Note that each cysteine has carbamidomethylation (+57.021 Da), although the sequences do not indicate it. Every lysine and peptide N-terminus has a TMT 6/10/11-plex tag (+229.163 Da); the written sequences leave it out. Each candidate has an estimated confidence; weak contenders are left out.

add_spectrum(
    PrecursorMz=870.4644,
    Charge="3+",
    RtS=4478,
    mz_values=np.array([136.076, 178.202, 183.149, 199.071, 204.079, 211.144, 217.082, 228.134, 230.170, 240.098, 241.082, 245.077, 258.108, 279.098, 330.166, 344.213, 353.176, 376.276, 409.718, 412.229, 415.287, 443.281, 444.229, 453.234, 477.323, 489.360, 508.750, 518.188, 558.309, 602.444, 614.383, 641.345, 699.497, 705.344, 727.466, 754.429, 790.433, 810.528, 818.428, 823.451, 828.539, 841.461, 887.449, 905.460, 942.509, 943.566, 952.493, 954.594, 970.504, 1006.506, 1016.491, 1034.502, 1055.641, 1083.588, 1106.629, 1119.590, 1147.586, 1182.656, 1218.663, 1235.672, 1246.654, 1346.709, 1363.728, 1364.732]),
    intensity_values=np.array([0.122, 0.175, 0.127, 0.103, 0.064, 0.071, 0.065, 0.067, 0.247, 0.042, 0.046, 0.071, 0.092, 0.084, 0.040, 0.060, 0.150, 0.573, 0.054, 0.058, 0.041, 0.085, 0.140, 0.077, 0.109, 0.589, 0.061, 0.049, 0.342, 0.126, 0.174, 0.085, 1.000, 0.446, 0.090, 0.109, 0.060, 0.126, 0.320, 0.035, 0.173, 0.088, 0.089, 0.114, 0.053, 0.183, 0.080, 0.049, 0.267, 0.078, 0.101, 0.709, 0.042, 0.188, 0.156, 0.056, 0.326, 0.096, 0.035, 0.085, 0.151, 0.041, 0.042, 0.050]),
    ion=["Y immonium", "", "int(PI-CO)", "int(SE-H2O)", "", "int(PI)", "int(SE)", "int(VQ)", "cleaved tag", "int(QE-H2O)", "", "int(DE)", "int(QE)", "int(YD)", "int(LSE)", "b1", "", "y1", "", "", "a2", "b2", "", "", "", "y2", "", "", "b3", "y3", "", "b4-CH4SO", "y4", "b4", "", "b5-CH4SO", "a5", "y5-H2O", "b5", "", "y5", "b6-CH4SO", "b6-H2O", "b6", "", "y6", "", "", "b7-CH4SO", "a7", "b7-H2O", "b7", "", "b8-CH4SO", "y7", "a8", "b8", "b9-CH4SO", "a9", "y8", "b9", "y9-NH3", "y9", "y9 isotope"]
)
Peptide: NVDM(+15.99)LSELVQEYDEPILK
Probability correct: 99%
Other candidates: none
Modifications: oxidation on M4
Calculated mass: 2608.3712 Da
Mass error: +0.1 ppm
Backbone bonds with an ion: 17 of 17
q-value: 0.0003
From protein: Nucleosome assembly protein 1-like 4 (Nap1l4, Q78ZA7)
Order not fixed by the main ion series: none

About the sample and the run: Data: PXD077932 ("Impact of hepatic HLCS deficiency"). Taxonomy: Mus musculus. Experimental condition: run type: fraction series; material: liver; genotype: Hlcs floxed; time: 24 h fasted; tmt mix: eGFP-injected control and iCre-injected Hlcs liver knockout; fraction: 14. Cleavage enzyme: trypsin. Measured on Orbitrap Fusion Lumos (HCD).